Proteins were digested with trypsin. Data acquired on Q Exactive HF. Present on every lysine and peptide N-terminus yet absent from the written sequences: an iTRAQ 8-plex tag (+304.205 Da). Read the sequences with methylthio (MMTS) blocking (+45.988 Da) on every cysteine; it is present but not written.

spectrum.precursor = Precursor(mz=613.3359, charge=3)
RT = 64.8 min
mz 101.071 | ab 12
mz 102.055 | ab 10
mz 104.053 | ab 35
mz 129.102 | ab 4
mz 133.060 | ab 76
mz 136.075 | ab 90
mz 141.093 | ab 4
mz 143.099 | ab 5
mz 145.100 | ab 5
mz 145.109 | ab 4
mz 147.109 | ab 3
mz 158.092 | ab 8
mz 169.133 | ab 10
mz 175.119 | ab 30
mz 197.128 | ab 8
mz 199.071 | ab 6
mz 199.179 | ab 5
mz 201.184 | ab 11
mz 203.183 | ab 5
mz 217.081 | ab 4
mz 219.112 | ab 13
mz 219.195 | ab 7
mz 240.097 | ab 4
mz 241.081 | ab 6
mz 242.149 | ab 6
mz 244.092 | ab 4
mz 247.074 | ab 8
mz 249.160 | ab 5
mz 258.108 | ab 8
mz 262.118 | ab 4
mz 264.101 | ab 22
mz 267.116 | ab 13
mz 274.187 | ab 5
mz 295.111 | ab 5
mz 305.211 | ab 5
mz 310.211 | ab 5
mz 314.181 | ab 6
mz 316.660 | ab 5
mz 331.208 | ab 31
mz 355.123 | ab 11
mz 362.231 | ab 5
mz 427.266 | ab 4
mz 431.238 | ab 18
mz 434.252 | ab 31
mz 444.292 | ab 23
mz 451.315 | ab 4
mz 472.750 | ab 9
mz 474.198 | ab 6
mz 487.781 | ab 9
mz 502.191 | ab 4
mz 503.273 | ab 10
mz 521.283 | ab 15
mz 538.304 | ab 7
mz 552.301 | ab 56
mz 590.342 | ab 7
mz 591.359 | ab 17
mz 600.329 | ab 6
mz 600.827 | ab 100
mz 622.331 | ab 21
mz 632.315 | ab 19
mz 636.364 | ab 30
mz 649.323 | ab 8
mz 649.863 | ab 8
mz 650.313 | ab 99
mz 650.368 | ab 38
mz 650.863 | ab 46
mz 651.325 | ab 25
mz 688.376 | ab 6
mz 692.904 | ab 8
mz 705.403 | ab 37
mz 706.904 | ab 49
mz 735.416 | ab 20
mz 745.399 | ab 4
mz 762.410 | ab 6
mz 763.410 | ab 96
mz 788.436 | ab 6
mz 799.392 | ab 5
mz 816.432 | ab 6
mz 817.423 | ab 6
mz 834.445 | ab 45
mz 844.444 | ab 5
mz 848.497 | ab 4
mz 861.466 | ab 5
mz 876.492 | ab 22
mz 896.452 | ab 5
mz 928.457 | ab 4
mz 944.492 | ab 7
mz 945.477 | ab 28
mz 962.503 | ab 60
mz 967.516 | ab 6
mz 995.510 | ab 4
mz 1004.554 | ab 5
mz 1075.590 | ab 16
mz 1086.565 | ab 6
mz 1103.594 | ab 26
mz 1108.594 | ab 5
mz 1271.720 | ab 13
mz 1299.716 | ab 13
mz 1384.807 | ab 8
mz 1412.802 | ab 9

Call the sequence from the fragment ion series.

The precursor ion at m/z 613.3359 carries charge 3+, so its neutral mass is 1836.986 Da.

y series (read from the C-terminus; start 19.018, water plus a proton):
y1 175.119: +156.101 = R
y2 274.187: +99.068 = V
y3 331.208: +57.021 = G
y4 444.292: +113.084 = L/I
y5 591.359: +147.067 = F
y6 705.403: +114.044 = N
y7 834.445: +129.042 = E
y8 962.503: +128.058 = Q
y9 1075.590: +113.087 = L/I
The last y ion falls 762.40 short of MH+, which corresponds to a gap, not read here

b series, N-terminal end first, starting from the mass of a proton (1.007):
b1 434.252: +433.245 = E with the terminal +304.21
b2 521.283: +87.031 = S
b4 763.410: +242.127 = a gap, perhaps E + L/I
b5 876.492: +113.082 = L/I
b6 1004.554: +128.062 = Q

Putting the steps together: ES(242.127 Da)LQENFLGVR. This is not a full sequence. Any L could be I.

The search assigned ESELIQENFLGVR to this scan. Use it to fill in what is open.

242.127: EL, 242.127 by calculation
The peptide's calculated mass is 1836.989 Da.

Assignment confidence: 99%
Ion assignments: 101.071 is imm Q, 102.055 is imm E, 158.092 is y1-17, 175.119 is y1, 274.187 is y2, 305.211 is cleaved tag, 314.181 is y3-17, 331.208 is y3, 427.266 is y4-17, 434.252 is b1, 444.292 is y4, 472.750 is y8-18^2+, 503.273 is b2-18, 521.283 is b2, 591.359 is y5, 622.331 is a3, 632.315 is b3-18, 688.376 is y6-17, 705.403 is y6, 735.416 is a4, 745.399 is b4-18, 763.410 is b4, 816.432 is y7-18, 817.423 is y7-17, 834.445 is y7, 848.497 is a5, 876.492 is b5, 944.492 is y8-18, 945.477 is y8-17, 962.503 is y8, 1004.554 is b6, 1075.590 is y9